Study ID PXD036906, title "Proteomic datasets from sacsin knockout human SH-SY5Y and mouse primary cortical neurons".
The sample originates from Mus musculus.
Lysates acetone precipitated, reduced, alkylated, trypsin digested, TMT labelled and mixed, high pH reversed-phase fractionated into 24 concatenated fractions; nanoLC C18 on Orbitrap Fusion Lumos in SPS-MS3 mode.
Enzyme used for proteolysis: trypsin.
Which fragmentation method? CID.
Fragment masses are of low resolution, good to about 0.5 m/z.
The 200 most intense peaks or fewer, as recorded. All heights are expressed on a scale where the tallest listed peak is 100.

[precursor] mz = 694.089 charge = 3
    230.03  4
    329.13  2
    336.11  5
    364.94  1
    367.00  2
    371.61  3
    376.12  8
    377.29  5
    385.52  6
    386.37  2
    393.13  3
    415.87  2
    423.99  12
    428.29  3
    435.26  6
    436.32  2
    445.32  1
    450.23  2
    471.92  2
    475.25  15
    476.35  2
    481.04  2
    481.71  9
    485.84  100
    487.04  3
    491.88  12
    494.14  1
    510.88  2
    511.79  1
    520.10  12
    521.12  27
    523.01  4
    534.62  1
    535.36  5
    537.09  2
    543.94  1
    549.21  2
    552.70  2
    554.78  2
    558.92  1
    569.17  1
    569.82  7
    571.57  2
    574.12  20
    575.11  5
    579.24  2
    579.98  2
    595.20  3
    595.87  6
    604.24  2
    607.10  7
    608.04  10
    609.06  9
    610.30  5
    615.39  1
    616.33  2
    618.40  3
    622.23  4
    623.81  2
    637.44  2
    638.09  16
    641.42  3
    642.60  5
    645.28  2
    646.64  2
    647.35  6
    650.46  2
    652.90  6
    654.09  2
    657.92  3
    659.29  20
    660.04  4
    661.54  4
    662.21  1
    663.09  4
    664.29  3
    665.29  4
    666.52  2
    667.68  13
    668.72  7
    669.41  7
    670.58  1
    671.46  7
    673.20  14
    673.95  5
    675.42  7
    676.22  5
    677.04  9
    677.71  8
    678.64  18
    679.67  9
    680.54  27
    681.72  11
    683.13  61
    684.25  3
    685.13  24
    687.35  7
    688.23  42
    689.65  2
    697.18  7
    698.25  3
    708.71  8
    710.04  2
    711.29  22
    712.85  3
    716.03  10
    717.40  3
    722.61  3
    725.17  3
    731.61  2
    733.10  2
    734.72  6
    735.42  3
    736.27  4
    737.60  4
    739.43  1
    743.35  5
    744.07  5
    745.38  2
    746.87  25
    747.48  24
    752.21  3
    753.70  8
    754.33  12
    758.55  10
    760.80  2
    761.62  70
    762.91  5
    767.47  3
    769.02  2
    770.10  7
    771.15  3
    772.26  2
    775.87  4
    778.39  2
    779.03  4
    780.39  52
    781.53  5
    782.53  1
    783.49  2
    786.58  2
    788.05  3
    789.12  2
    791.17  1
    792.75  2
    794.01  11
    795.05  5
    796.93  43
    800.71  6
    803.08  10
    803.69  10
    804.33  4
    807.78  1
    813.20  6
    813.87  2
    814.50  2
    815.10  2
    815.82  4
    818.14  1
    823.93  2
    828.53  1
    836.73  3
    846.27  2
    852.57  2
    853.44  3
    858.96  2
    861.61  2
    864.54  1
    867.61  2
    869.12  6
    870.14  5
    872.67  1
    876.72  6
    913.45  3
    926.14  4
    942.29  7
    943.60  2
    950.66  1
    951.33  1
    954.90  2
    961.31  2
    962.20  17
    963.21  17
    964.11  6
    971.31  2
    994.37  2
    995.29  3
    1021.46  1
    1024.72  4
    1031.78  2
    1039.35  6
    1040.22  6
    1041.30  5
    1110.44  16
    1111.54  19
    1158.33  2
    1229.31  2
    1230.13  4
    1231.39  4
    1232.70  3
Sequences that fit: {"[TMT6plex]-VQLREDAPPGTLVVK[TMT6plex]": "98%"}
Modified residues: a TMT 6/10/11-plex tag on the N-terminus and a TMT 6/10/11-plex tag on K15 | Elemental formula: C88[13C]8H164N22[15N]2O26 | Calculated mass: 2079.2458 Da | Backbone bonds with an ion: 7 of 14 | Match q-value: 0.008 | Species: Mus musculus | Order not fixed by the main ion series: Q2-D6, P8-T11
Assignments: b1 (329.13), y1 (376.12), y2 (475.25), y2 iso1 (476.35), b6^2 (485.84), y8^2 (520.10), b7^2 (521.12), y3 (574.12), y3 iso1 (575.11), y4 (687.35), y12-H2O^2 (746.87), b12^2 (754.33), y9 (1110.44)